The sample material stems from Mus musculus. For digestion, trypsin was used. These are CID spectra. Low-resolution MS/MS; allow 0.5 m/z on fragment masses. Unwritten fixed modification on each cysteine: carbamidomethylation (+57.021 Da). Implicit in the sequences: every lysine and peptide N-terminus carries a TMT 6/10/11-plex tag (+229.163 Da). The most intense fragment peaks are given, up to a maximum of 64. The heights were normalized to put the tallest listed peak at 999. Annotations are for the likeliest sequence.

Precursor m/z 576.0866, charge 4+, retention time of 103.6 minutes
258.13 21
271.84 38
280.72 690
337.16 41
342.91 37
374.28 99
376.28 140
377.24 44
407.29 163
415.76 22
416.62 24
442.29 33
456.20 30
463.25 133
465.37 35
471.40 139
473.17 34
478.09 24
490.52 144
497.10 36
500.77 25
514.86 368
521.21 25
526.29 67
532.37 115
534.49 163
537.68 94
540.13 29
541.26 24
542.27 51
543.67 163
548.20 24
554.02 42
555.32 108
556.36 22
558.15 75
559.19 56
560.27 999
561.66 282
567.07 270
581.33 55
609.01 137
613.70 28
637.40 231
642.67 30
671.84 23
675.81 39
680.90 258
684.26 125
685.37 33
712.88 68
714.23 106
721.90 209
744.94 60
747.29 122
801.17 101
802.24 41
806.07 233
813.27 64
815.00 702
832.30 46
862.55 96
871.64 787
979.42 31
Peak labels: y1 +K at 376.28, y2 +S at 463.25, y3 +P at 560.27, y3++ at 280.72, y4++ +I at 337.16, y8++ at 609.01, y9++ +G at 637.40, y10++ +S at 680.90, y11++ +Q at 744.94, b2 +LV at 442.29, b3 +I at 555.32, b4 +E at 684.26, b5++ +E at 407.29, b6++ +Q at 471.40, b7++ +S at 514.86, b11++ at 721.90, b12++ +W at 815.00, b13++ +I at 871.64, y3-H2O at 542.27, b11-H2O++ at 712.88, b12-H2O++ at 806.07, b13-H2O++ at 862.55, y1 isotope at 377.24, b3 isotope at 556.36, b4 isotope at 685.37
Peptide: LVIEEQSGPFIWIPSK
Assignment confidence: firm, 99%
Chemical formula: C104[13C]8H175N21[15N]2O28; Theoretical neutral mass: 2300.3186 Da; Precursor mass error: -0.6 ppm; Share of listed intensity explained: 69%; Cleavages seen: 12 of 15; Species: Mus musculus; Measured neutral mass: 2300.317 Da